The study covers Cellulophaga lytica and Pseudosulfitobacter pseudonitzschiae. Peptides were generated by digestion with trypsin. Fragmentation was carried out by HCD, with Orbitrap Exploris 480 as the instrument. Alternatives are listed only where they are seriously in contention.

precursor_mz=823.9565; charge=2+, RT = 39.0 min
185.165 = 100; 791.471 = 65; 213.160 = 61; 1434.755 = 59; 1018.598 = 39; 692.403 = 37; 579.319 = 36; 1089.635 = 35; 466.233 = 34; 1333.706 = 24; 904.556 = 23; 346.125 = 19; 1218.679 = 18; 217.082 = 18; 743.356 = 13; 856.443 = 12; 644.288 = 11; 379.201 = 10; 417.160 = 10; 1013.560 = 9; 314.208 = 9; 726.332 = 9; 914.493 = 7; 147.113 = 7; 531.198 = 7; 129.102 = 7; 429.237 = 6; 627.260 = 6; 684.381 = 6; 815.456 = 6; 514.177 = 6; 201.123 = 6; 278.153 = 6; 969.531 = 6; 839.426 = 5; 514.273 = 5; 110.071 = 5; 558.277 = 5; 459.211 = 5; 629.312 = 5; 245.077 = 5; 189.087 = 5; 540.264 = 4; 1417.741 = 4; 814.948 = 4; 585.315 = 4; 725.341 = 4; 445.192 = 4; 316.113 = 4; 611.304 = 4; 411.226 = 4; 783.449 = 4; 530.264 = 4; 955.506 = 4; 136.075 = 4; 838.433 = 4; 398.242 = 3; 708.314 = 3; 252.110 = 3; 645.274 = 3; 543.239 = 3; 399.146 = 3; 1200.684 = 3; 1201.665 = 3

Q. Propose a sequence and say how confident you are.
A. {"LVTDEANIVILSTMK": "99%"}

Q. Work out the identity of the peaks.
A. {"185.17": "a2", "791.47": "y7", "213.16": "b2", "1434.76": "y13", "1018.60": "y9", "692.40": "y6", "579.32": "y5", "1089.64": "y10", "466.23": "y4", "1333.71": "y12", "904.56": "y8", "346.13": "TDE internal", "1218.68": "y11", "217.08": "TD internal", "743.36": "b7", "856.44": "b8", "379.20": "y3", "417.16": "TDEA internal", "314.21": "b3", "726.33": "b7-NH3", "147.11": "y1", "129.10": "y1-H2O", "429.24": "b4", "815.46": "prec-H2O^2 isotope", "201.12": "VT internal", "278.15": "y2", "558.28": "b5", "629.31": "b6", "245.08": "DE internal", "189.09": "ST internal", "540.26": "b5-H2O", "814.95": "prec-H2O^2", "725.34": "b7-H2O", "445.19": "VTDE internal", "316.11": "DEA internal", "611.30": "b6-H2O", "411.23": "b4-H2O", "955.51": "b9", "838.43": "b8-H2O", "398.24": "ANIV internal"}
Another precursor seems to contribute: DAGDYIVMVVAGPNAR [z=2] - y5 514.27, y6 585.32, y7 684.38, y8 783.45, y9 914.49, y10 1013.56